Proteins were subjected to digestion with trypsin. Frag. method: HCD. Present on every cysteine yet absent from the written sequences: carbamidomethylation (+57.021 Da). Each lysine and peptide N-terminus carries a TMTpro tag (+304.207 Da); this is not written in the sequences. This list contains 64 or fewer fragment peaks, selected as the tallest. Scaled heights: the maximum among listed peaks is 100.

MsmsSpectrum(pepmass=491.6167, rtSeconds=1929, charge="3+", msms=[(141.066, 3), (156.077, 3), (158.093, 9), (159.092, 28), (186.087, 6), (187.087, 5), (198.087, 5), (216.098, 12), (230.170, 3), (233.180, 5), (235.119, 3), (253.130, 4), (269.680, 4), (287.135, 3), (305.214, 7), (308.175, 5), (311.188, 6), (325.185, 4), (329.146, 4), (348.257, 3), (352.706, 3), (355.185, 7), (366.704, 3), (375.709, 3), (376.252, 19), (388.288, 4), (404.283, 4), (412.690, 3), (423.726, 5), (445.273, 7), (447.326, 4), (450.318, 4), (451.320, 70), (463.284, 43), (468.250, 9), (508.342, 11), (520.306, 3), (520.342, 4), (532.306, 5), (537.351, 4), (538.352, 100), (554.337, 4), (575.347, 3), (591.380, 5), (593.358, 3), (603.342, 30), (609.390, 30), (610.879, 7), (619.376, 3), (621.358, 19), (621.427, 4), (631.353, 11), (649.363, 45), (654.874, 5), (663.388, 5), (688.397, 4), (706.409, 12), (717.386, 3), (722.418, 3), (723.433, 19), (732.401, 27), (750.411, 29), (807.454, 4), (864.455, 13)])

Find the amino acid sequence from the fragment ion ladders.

Taking the precursor at m/z 491.6167 with its charge of 3+, we get a neutral mass of 1471.828 Da.

In the y series, reading runs from the C-terminus and begins at water plus a proton (19.018):
y1 451.320: +432.302 = K(+304.21)
y2 538.352: +87.032 = S
y3 609.390: +71.038 = A
y4 723.433: +114.043 = N
The whole peptide (MH+) lies 749.40 above the last y ion, matching a gap, not read here

b-ion series, N-terminus onward, starting at 1.007 (a proton):
b1 376.252: +375.245 = A with the terminal +304.21
b2 463.284: +87.032 = S
b3 649.363: +186.079 = W
b4 750.411: +101.048 = T
b5 864.455: +114.044 = N
End of the b ladder to MH+ - H2O: 590.37 = a gap, not read here

ASWTNASK is the matched peptide, and its calculated mass is 1471.828 Da.

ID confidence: 99%
Assigned peaks: 451.320 is y1; 538.352 is y2; 269.680 is y2++; 609.390 is y3; 723.433 is y4; 376.252 is b1; 463.284 is b2; 649.363 is b3; 750.411 is b4; 864.455 is b5; 520.342 is y2-H2O; 591.380 is y3-H2O; 706.409 is y4-NH3; 807.454 is y5-NH3; 445.273 is b2-H2O; 631.353 is b3-H2O; 732.401 is b4-H2O; 348.257 is a1; 722.418 is a4; 158.093 is internal NA-CO; 186.087 is internal NA; 198.087 is internal TN-H2O; 216.098 is internal TN; 287.135 is internal TNA; 159.092 is imm. W; 305.214 is tag ion